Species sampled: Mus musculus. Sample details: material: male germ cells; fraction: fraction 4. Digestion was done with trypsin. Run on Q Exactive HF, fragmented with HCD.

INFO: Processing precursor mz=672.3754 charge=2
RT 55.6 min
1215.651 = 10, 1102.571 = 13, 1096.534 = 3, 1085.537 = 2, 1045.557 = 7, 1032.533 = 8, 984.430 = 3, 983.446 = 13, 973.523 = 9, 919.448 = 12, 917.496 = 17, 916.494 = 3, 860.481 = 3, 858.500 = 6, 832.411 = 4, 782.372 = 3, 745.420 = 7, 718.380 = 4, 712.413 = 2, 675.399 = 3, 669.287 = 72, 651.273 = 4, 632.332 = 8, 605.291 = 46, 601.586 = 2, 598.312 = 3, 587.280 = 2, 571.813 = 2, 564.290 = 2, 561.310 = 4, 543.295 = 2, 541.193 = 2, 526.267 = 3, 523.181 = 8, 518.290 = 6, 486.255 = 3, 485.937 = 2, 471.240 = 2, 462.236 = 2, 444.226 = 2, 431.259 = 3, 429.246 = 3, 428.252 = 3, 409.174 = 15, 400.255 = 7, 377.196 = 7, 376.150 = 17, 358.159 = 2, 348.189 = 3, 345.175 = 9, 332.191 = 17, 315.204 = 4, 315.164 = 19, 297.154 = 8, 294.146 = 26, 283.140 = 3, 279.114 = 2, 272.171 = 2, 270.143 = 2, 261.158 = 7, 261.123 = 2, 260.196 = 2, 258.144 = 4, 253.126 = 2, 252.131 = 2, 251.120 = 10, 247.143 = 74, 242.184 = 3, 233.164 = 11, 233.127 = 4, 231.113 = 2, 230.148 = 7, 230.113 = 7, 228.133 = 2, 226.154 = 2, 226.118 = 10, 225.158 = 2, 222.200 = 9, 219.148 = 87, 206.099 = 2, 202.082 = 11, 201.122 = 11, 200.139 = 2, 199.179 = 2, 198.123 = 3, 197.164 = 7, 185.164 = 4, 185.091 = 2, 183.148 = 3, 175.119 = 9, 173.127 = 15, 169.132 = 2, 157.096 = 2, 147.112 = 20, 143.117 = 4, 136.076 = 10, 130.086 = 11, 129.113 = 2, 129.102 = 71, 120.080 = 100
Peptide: KLEDLLNSVGQK (prob. 0.90)
PTMs: none
Molecular formula: C58H102N16O20
Precursor mass error: -7.0 ppm
Bond coverage: 10 of 11
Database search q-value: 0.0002
Protein: Cytoplasmic dynein 2 heavy chain 1 (Dync2h1, Q45VK7)
Position in protein: 3128-3139
Peak assignments: 129.102 = y1-H2O, 130.086 = y1-NH3, 147.112 = y1, 225.158 = b2-NH3, 242.184 = b2, 258.144 = y2-NH3, 315.164 = y3-NH3, 332.191 = y3, 431.259 = y4, 486.255 = b4, 518.290 = y5, 632.332 = y6, 712.413 = b6, 745.420 = y7, 858.500 = y8, 973.523 = y9, 1085.537 = y10-NH3, 1102.571 = y10, 1215.651 = y11
Apparently also in the isolation window: VFISNIPYDM[+15.9949]K (2+), giving 247.143 = b2, 294.146 = y2, 409.174 = y3, 669.287 = y5, 782.372 = y6, 983.446 = y8, 1096.534 = y9